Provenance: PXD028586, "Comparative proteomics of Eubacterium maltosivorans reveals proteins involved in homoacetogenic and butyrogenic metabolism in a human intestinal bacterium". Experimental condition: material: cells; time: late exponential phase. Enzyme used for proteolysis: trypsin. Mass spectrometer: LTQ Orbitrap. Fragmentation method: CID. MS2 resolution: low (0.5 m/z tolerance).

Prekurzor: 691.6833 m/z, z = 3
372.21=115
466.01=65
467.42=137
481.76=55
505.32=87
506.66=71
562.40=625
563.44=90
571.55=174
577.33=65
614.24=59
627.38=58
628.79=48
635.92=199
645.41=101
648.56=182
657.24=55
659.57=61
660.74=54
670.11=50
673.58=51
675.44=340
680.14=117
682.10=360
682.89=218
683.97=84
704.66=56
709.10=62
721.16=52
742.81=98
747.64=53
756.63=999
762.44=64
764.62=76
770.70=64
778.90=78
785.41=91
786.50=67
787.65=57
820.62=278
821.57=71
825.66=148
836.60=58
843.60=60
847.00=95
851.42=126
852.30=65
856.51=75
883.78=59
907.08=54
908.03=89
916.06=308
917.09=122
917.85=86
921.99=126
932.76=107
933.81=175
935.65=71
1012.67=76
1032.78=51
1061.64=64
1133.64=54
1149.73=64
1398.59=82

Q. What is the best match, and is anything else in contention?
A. NKELREEIEEQLGAAMGR, probability 99%

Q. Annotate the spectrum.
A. {"756.63": "b12^2", "562.40": "y6", "675.44": "y7", "916.06": "y16^2", "820.62": "b14^2", "635.92": "b10^2", "571.55": "b9^2", "851.42": "y15^2", "372.21": "b3", "932.76": "y9", "847.00": "b15-18^2", "563.44": "y6 isotope", "505.32": "y5", "1398.59": "b11", "1012.67": "b8", "1061.64": "y10"}